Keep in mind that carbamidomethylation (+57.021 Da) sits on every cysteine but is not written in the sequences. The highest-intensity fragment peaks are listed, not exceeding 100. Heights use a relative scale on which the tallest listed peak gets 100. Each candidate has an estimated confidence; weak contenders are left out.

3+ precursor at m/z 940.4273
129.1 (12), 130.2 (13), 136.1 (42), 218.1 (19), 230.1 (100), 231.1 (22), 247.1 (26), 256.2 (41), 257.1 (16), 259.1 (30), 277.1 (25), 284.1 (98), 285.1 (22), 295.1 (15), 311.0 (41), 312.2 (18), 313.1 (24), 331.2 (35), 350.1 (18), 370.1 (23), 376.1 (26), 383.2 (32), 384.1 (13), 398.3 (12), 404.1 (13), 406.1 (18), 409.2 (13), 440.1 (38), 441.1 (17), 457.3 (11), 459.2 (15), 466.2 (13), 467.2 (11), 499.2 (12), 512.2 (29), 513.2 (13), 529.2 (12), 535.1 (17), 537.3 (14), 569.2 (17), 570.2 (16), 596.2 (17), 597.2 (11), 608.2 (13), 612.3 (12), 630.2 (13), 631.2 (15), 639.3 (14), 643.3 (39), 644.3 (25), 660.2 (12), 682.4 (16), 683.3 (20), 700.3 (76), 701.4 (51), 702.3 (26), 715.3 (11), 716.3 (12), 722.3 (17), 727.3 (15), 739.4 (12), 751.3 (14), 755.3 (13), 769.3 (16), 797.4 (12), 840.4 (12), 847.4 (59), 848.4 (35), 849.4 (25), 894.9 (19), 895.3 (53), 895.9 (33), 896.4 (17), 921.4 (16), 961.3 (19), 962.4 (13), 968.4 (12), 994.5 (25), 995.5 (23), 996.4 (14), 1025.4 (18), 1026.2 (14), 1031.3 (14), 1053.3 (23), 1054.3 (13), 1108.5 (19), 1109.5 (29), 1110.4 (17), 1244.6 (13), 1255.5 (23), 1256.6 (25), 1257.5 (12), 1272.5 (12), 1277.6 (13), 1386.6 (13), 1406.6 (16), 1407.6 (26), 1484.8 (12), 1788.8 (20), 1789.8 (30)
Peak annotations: none
Candidate: not identified
Precursor neutral mass: 2818.260 Da

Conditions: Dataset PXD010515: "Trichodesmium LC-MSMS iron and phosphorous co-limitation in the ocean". Sample species: Trichodesmium erythraeum IMS101. Sample conditions: strain: IMS101. Digestion was done with trypsin. For these measurements the instrument was Orbitrap Fusion. Fragment tolerance: 0.5 m/z.